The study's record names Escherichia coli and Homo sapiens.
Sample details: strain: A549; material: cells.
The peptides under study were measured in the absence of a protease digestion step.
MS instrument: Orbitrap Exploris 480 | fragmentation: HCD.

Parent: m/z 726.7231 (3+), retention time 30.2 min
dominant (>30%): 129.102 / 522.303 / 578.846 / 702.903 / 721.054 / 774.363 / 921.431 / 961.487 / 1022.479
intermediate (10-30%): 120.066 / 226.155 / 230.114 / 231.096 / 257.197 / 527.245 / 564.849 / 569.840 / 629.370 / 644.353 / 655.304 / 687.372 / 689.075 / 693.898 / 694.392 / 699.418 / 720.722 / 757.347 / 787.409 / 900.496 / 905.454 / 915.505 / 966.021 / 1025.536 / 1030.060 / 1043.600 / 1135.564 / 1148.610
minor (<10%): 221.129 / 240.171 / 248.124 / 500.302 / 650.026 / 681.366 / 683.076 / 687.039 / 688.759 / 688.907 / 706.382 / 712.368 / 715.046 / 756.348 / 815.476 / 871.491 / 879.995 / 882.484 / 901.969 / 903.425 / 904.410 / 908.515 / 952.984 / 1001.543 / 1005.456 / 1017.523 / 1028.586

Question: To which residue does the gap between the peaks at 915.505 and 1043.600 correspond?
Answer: For a gap of 128.095, the match is lysine (K), with residue mass 128.095.

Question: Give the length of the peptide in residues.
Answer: The peptide has 19 residues.

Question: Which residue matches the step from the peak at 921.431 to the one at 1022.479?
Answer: A residue mass of 101.048, that of threonine (T), matches the observed gap of 101.048.

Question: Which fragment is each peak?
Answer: {"y(1)": 120.066, "y(2)": 248.124, "y(7)": 774.363, "y(8)": 921.431, "y(9)": 1022.479, "y(10)": 1135.564, "y(17)^2+": 961.487, "y(18)^2+": 1025.536, "b(2)": 257.197, "b(2)^2+": 129.102, "b(4)": 500.302, "b(8)": 915.505, "b(9)": 1043.600, "b(9)^2+": 522.303, "b(10)^2+": 578.846, "b(11)^2+": 629.370, "b(12)^2+": 702.903, "b(14)^2+": 815.476, "b(15)^2+": 879.995, "b(16)^2+": 908.515, "b(17)^2+": 966.021, "b(18)^2+": 1030.060, "y(2)-18": 230.114, "y(2)-17": 231.096, "y(7)-18": 756.348, "y(8)-18": 903.425, "y(8)-17": 904.410, "y(9)-17": 1005.456, "b(2)-17": 240.171, "b(10)-18^2+": 569.840, "b(12)-18^2+": 693.898, "b(12)-17^2+": 694.392, "b(15)-17^2+": 871.491, "parent-18^3+": 720.722, "parent-17^3+": 721.054, "internal-PK": 226.155, "internal-PKEGD": 527.245, "internal-PKEGDQ": 655.304}

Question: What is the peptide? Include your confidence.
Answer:
#1 KKGWKEGTKITFPKEGDQT | firm, 99%

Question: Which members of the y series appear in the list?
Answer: y1, y2, y7, y8, y9, y10, y17 and y18.

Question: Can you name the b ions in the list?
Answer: b2, b4, b8, b9, b10, b11, b12, b14, b15, b16, b17 and b18.